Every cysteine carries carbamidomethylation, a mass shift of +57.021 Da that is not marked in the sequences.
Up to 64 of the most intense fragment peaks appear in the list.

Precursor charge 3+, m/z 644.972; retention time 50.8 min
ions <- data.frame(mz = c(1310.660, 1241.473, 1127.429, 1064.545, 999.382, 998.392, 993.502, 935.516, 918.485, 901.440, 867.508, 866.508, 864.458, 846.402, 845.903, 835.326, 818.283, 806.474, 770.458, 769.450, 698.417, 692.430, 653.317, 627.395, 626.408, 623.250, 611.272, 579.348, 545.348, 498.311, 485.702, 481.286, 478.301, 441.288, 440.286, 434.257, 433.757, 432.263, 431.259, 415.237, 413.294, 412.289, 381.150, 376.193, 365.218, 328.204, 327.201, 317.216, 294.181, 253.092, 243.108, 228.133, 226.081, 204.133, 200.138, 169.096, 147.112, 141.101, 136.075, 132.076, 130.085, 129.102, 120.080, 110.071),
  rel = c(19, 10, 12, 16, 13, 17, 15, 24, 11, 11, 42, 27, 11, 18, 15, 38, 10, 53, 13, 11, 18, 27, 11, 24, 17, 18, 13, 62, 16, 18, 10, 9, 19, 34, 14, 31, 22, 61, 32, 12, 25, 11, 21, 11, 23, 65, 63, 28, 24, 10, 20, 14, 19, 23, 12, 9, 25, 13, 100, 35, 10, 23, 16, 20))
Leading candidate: NQGAHDPDYENITLAFK, almost certain, 99%
Modified residues: none
Chemical formula: C85H125N23O29
Explained intensity: 46%
Backbone bonds with an ion: 11 of 16
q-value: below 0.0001
Source protein: Mast cell-expressed membrane protein 1 (MCEMP1, Q8IX19)
Residues: 30-46
Species: Homo sapiens
Neutral mass: 1931.894 Da
Order not fixed by the main ion series: N1-Q2, G3-D6, P7-D8
Peak identities:
mz,ion
136.075,imm. Y
579.348,y5
806.474,y7
835.326,b8
692.430,y6
147.112,y1
935.516,y8
294.181,y2
365.218,y3
129.102,y1-H2O
381.150,GAHD internal
243.108,b2
110.071,imm. H
226.081,b2-NH3
478.301,y4
1310.660,y11
846.402,y15^2+ 13C
623.250,b6
998.392,b9
120.080,imm. F
845.903,y15^2+
228.133,NI internal
200.138,NI-CO internal
1127.429,b10
918.485,y8-NH3
130.085,y1-NH3
1241.473,b11
253.092,HD internal
Further peaks fit a co-eluting peptide: LTHVDSPLEAPAGPLGQVK (3+), giving y4 431.259, y7 698.417, y8 769.450, y9 866.508

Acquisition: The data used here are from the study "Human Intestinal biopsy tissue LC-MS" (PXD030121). Sample origin: Homo sapiens. Conditions of this sample: material: colon biopsy tissue; clinical group: severe ulcerative colitis; treatment: none (no infliximab history). Enzyme: trypsin. Instrument: Orbitrap Exploris 480, HCD.